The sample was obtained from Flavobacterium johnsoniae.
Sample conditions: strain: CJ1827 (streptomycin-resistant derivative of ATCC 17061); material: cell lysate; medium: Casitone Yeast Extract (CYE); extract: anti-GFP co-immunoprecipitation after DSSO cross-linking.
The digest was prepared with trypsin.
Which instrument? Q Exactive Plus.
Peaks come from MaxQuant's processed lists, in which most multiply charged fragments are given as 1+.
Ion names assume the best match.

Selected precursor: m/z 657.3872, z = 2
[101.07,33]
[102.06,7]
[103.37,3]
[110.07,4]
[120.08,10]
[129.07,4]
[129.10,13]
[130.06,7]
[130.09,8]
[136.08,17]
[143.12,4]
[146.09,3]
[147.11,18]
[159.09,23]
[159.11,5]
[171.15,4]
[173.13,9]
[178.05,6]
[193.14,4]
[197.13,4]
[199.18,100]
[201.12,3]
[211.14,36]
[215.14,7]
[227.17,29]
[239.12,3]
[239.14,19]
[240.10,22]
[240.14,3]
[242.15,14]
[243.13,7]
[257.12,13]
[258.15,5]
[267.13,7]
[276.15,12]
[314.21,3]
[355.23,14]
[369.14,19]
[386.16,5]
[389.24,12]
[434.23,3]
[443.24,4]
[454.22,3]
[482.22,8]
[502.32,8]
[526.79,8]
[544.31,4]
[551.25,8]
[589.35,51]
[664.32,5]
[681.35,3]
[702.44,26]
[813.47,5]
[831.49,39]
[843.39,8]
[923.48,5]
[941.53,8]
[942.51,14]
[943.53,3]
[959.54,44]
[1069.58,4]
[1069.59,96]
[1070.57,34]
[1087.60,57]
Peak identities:
101.07 → Imm-Q
102.06 → Imm-E
129.10 → y1-H2O
130.09 → y1-NH3
147.11 → y1
173.13 → int. IS-CO
199.18 → a2
201.12 → int. IS
215.14 → int. EI-CO
227.17 → b2
242.15 → int. IQ
243.13 → int. EI
257.12 → int. QQ
258.15 → y2-H2O
276.15 → y2
314.21 → int. ISL
355.23 → b3
386.16 → int. QQE
389.24 → y3
502.32 → y4
544.31 → y9^2
589.35 → y5
702.44 → y6
813.47 → y7-H2O
831.49 → y7
941.53 → y8-H2O
942.51 → y8-NH3
959.54 → y8
1069.59 → y9-H2O
1070.57 → y9-NH3
1087.60 → y9
Match: IIQQEISLIEK
How sure: confident
Formula: C59H104N14O19; Error: -0.3 ppm; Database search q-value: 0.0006; Precursor neutral mass: 1312.760 Da; Order not shown by the fragments: none